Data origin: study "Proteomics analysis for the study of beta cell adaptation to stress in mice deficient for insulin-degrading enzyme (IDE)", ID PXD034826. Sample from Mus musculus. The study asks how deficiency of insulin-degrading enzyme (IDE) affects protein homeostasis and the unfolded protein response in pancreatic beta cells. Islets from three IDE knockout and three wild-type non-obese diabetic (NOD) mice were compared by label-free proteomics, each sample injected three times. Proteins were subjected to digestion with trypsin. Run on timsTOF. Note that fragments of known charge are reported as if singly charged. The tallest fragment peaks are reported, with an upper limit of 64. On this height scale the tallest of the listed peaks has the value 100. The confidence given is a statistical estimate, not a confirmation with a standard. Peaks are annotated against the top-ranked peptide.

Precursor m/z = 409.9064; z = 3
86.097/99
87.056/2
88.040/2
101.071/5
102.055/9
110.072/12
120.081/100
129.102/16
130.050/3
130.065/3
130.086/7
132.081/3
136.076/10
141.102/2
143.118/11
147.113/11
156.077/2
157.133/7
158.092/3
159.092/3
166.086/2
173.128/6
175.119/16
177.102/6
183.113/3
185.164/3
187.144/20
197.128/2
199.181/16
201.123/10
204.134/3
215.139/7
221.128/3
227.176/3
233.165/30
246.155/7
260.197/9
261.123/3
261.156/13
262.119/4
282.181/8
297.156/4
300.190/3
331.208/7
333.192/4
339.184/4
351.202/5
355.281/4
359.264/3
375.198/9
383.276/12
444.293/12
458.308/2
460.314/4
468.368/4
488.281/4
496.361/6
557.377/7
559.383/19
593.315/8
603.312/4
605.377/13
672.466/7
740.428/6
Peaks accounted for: y(1) +R = 175.12 | y(2) +A = 246.16 | y(3) +E = 375.20 | y(4) +L = 488.28 | y(5) +D = 603.31 | b(3) +RLL = 383.28 | b(4) +I = 496.36 | b(6) +ED = 740.43 | y(1)-NH3 = 158.09 | a(3) = 355.28 | a(4) = 468.37 | imm. L/I = 86.10 | imm. D = 88.04 | imm. E = 102.06
Likeliest peptide: RLLIEDLEAR
Certainty: confident, 99%
Alternative assignments: -
Modifications: none; Calculated mass: 1226.6983 Da; Error: -0.7 ppm; Intensity explained: 29%; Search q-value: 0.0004; Protein match: NADH dehydrogenase [ubiquinone] 1 alpha subcomplex subunit 13 (Ndufa13, Q9ERS2); Residues: 59-68; Organism: Mus musculus; Observed mass: 1226.697 Da; Residues whose order the peaks leave open: R1-L3